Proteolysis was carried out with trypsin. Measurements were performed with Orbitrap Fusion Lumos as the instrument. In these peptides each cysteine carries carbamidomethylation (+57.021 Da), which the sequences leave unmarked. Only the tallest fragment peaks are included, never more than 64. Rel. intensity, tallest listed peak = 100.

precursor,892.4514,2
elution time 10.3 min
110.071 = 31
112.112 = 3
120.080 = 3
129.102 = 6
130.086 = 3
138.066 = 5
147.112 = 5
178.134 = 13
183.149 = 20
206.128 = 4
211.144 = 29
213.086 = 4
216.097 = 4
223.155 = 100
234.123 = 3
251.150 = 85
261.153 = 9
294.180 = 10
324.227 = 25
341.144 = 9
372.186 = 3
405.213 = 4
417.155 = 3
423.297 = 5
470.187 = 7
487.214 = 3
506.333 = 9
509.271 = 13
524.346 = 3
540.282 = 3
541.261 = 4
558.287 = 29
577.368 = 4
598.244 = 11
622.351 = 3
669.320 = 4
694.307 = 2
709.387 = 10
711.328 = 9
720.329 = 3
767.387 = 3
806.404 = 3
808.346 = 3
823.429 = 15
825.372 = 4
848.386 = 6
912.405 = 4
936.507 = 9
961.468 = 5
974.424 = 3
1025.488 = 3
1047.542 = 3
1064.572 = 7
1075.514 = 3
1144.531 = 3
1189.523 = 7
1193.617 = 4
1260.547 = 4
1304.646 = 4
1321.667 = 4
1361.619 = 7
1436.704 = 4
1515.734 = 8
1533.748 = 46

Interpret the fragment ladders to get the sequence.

The precursor at m/z 892.4514, charge 2+, has a neutral mass of 1782.888 Da.

Reading from the C-terminal end, the y series starts at water plus a proton (19.018):
y1 147.112: +128.094 = K
y2 294.180: +147.068 = F
y4 509.271: +215.091 = a gap, perhaps N + T, or Q + S
y5 622.351: +113.080 = L/I
y6 709.387: +87.036 = S
y7 823.429: +114.042 = N
y8 936.507: +113.078 = L/I
y9 1064.572: +128.065 = Q
y10 1193.617: +129.045 = E
y11 1321.667: +128.050 = Q
y12 1436.704: +115.037 = D
y13 1533.748: +97.044 = P
From the final y ion to the full peptide (MH+): 250.15 = a gap, perhaps H + L/I

b ladder as read from the N-terminus, with a proton (1.007) as the base:
b2 251.150: +250.143 = a gap, perhaps H + L/I
b? 720.329: +469.179 = a gap that this step does not resolve
b? 848.386: +128.057 = Q
b? 961.468: +113.082 = L/I
b? 1075.514: +114.046 = N

Together the steps give <gap 250.143>PDQEQLNSL<gap 215.091>FK, with each open stretch written as its mass. L stands for leucine or isoleucine, which have the same mass.

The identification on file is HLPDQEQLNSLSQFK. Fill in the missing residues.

HL weighs 250.143, for the gap of 250.143.
SQ weighs 215.091, for the gap of 215.091.
Calculated mass 1782.890 Da; observed 1782.888 Da.

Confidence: 0.99
Fragment annotation: H immonium (110.071) | F immonium (120.080) | y1-H2O (129.102) | y1-NH3 (130.086) | y1 (147.112) | int. LP-CO (183.149) | int. LP (211.144) | int. PD (213.086) | int. SQ (216.097) | a2 (223.155) | b2 (251.150) | y2 (294.180) | int. PDQ (341.144) | y3-NH3 (405.213) | int. PDQE (470.187) | y4 (509.271) | int. PDQEQ (598.244) | y5 (622.351) | y6 (709.387) | int. PDQEQL (711.328) | b6 (720.329) | y13 2+ (767.387) | y7-NH3 (806.404) | y7 (823.429) | b7 (848.386) | y8 (936.507) | b8 (961.468) | y9-NH3 (1047.542) | y9 (1064.572) | b9 (1075.514) | b10-H2O (1144.531) | y10 (1193.617) | y11-NH3 (1304.646) | y11 (1321.667) | y12 (1436.704) | y13-H2O (1515.734) | y13 (1533.748)